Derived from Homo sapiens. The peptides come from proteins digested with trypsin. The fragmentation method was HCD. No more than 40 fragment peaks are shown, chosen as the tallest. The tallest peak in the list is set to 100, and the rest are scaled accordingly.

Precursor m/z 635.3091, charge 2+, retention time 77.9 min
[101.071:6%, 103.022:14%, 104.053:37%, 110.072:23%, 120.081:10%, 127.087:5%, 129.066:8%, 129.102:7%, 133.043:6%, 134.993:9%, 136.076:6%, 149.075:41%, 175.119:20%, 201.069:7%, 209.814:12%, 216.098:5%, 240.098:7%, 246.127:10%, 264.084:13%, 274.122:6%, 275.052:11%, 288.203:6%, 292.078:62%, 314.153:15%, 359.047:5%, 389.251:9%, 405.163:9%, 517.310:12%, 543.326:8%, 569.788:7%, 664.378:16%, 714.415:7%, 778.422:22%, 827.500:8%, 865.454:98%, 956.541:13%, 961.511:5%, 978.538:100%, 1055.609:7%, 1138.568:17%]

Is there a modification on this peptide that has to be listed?
Yes. Mods: carbamidomethylation on C2.

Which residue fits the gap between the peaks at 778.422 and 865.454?
The gap amounts to 87.032; the matching residue is serine (S) at residue mass 87.032.

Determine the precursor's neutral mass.
1268.604 Da, where the mass equals 2 times (m/z − 1.00728).

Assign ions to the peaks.
175.119 (y1 +R), 288.203 (y2 +I), 389.251 (y3 +T), 517.310 (y4 +Q), 664.378 (y5 +F), 778.422 (y6 +N), 865.454 (y7 +S), 978.538 (y8 +L), 1138.568 (y9 +C[Carbamidomethyl]), 569.788 (y9^2), 292.078 (b2 +MC[Carbamidomethyl]), 405.163 (b3 +L), 961.511 (y8-NH3), 264.084 (a2), 246.127 (int C[Carbamidomethyl]L-CO), 274.122 (int C[Carbamidomethyl]L), 101.071 (imm. Q), 104.053 (imm. M), 120.081 (imm. F), 133.043 (imm. C(cam))

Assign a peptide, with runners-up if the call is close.
* MC[Carbamidomethyl]LSNFQTIR (very high)

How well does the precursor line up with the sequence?
We calculate m/z 635.3076, so the error is +2.4 ppm.

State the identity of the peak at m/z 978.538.
At m/z 978.538: y8, corresponding to the last 8 residues (LSNFQTIR), charge 1+.

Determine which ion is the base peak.
m/z 978.538 is identified as y8, representing the last 8 residues (LSNFQTIR), charge 1+.

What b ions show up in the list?
b2 and b3.